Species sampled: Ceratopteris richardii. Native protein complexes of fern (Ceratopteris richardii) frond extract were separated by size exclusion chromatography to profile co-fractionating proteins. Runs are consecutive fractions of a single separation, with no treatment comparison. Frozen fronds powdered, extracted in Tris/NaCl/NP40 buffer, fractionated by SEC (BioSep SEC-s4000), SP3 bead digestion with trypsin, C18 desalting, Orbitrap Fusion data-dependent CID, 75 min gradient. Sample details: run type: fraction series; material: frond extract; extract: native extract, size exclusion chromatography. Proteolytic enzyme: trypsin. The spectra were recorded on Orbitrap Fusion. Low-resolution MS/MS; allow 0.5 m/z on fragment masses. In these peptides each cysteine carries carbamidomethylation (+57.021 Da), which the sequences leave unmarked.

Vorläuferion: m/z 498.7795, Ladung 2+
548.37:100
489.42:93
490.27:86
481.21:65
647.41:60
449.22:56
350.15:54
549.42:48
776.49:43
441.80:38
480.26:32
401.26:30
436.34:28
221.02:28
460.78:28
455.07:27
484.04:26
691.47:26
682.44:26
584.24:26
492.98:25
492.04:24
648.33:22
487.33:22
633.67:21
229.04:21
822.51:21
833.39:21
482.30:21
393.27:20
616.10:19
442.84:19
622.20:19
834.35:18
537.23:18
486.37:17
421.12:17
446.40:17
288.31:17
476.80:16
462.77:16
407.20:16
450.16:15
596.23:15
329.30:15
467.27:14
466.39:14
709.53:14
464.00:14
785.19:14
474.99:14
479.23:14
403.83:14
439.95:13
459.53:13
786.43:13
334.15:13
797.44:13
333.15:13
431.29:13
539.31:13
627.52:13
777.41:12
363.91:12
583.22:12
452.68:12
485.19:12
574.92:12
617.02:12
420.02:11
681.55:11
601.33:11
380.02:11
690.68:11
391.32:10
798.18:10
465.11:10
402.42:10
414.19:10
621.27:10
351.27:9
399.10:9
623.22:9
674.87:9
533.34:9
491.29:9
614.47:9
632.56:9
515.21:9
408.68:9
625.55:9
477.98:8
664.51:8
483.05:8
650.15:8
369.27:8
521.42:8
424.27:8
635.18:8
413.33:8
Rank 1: YGEVFLLR, 0.99
Modified residues: none; Molecular formula: C48H73N11O12; Monoisotopic mass: 995.5440 Da; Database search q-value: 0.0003; Protein match: trans-cinnamate 4-monooxygenase (KP509_32G042900, A0A8T2QUB8); Protein positions: 72-79; Observed mass: 995.544 Da; Stretches of unproven order: Y1-G2
Explained peaks: 401.26 y3 | 548.37 y4 | 647.41 y5 | 776.49 y6 | 221.02 b2 | 350.15 b3 | 449.22 b4 | 596.23 b5 | 822.51 b7 | 351.27 b3 iso1 | 402.42 y3 iso1 | 450.16 b4 iso1 | 549.42 y4 iso1 | 648.33 y5 iso1 | 777.41 y6 iso1